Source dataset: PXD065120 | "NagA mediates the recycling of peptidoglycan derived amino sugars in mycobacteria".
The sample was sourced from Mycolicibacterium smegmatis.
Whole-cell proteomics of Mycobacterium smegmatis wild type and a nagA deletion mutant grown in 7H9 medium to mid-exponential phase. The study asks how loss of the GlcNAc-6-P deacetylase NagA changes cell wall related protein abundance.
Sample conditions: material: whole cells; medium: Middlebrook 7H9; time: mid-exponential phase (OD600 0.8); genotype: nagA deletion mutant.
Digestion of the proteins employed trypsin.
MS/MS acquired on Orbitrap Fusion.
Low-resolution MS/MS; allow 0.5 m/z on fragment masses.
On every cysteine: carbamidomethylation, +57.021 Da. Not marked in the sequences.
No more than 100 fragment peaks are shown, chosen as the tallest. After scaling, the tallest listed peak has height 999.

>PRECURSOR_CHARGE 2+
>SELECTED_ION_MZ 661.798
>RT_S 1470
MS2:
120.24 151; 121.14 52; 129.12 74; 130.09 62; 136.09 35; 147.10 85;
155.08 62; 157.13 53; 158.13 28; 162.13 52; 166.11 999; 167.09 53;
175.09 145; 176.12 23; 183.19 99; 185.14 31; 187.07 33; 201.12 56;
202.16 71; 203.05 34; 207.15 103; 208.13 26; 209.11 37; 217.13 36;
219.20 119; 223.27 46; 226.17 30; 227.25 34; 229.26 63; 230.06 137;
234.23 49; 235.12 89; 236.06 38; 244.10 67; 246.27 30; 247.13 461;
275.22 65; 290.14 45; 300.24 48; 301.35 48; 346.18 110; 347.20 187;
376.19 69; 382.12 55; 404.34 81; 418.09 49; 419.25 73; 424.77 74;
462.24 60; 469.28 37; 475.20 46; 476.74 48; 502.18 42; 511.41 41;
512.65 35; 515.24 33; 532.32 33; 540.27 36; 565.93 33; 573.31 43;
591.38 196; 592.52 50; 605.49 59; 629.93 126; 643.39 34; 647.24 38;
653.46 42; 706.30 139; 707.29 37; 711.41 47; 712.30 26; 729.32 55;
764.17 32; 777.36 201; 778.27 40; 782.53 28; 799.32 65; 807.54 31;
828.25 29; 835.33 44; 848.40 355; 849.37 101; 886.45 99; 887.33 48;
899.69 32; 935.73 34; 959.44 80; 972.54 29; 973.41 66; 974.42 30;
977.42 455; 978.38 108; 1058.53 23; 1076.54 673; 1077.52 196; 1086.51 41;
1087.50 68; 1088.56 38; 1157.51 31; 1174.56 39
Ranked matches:
* VM[+15.9949]VEAADEDTAR (99%)
Formula: C52H87N15O23S | Matched intensity: 44% | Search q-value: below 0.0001
Fragment ions:
175.09,y1+
246.27,y2+
347.20,y3+
462.24,y4+
591.38,y5+
706.30,y6+
777.36,y7+
848.40,y8+
977.42,y9+
1076.54,y10+
247.13,b2+
346.18,b3+
475.20,b4+
157.13,y1-H2O+
573.31,y5-H2O+
959.44,y9-H2O+
1058.53,y10-H2O+
230.06,b2-NH3+
219.20,a2+
592.52,y5+ 13C
707.29,y6+ 13C
778.27,y7+ 13C
849.37,y8+ 13C
978.38,y9+ 13C